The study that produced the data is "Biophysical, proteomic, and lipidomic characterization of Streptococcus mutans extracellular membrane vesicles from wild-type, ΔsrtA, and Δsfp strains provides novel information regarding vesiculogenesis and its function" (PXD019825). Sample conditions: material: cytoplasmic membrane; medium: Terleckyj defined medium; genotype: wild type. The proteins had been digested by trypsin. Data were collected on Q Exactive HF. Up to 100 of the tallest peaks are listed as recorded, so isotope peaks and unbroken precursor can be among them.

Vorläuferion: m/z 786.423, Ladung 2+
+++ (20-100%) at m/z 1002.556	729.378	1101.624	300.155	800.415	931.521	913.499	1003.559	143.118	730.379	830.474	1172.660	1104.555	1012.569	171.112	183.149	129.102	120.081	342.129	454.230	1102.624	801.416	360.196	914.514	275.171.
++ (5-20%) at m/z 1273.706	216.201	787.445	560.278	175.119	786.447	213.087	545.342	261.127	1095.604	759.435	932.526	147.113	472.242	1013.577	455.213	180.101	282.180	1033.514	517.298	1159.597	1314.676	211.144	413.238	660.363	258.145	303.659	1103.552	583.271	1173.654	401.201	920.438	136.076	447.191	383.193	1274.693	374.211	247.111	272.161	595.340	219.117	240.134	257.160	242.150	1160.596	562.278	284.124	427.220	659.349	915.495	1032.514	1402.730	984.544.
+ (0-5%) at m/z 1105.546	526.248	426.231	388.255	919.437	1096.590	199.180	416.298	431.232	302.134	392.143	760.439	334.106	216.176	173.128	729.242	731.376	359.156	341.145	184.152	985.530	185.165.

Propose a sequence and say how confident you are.
  ADIIM[Oxidation]VLAPDEIQK (99%)

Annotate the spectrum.
129.102 (y1-H2O) | 147.113 (y1) | 257.160 (y2-H2O) | 258.145 (y2-NH3) | 272.161 (a3) | 275.171 (y2) | 282.180 (int(LAP)) | 284.124 (int(APD)) | 300.155 (b3) | 342.129 (int(PDE)) | 360.196 (int(IM[Oxidation]V)) | 374.211 (int(IIM[Oxidation])) | 388.255 (y3) | 413.238 (b4) | 431.232 (int(M[Oxidation]VLA)) | 455.213 (int(PDEI)) | 517.298 (y4) | 560.278 (b5) | 583.271 (int(PDEIQ)) | 659.349 (b6) | 729.378 (y6) | 730.379 (y6 M+1) | 800.415 (y7) | 801.416 (y7 M+1) | 913.499 (y8) | 1012.569 (y9) | 1013.577 (y9 M+1) | 1095.604 (y10-CH4SO) | 1159.597 (y10) | 1160.596 (y10 M+1)

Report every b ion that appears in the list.
b3, b4, b5 and b6.

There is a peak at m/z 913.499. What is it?
What appears at m/z 913.499 is y8, namely the last 8 residues (LAPDEIQK), charge 1+.

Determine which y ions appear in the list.
y1, y2, y3, y4, y6, y7, y8, y9 and y10.